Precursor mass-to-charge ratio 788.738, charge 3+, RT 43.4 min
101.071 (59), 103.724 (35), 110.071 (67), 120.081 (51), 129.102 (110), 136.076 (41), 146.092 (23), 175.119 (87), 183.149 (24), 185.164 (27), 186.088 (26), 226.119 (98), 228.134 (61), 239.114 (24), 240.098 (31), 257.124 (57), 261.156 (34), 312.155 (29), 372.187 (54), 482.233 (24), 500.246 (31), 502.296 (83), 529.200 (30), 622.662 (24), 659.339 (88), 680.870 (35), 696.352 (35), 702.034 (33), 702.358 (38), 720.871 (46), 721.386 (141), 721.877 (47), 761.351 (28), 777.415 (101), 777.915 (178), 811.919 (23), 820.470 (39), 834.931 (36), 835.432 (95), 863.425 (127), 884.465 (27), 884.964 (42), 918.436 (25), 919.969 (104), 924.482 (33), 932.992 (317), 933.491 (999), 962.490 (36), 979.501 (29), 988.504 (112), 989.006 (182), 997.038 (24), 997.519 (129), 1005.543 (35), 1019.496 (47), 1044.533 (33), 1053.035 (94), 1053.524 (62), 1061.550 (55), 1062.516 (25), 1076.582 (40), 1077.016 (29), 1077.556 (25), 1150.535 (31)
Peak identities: immonium Q 101.071 | immonium F 120.081 | immonium Y 136.076 | y1+ 175.119 | b3-H2O+ 226.119 | int. PVD 312.155 | b4+ 372.187 | b5-H2O+ 482.233 | b5+ 500.246 | y12++ 720.871 | y13++ 777.415 | y13++ 13C 777.915 | y14++ 834.931 | y15++ 884.465 | y15++ 13C 884.964 | b9+ 924.482 | y16++ 932.992 | y8-NH3+ 962.490 | y8+ 979.501 | y17-NH3++ 988.504 | y17-NH3++ 13C 989.006
Peptide: GSVQQPVDIGQYLPFFAARDR [fairly high, 90%]
Calculated mass: 2363.2022 Da
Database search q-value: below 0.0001
From protein: Carboxyl-terminal protease (Amuc_1631, B2UM07)
Residues: 513-533
Taxon: Akkermansia muciniphila
Observed mass: 2363.192 Da
Order not shown by the fragments: G1-Q4, G10-L13, P14-D20

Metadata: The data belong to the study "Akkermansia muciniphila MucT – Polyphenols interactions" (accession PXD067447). Material from Akkermansia muciniphila ATCC BAA-835 was analysed. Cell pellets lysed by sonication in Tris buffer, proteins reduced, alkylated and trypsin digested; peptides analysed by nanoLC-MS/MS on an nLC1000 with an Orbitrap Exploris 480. Conditions of this sample: strain: MucT (ATCC BAA-835); material: cells; medium: basal medium; treatment: vehicle control; time: 21 h. Proteins were cut into peptides with trypsin. Acquired on Orbitrap Exploris 480 with HCD.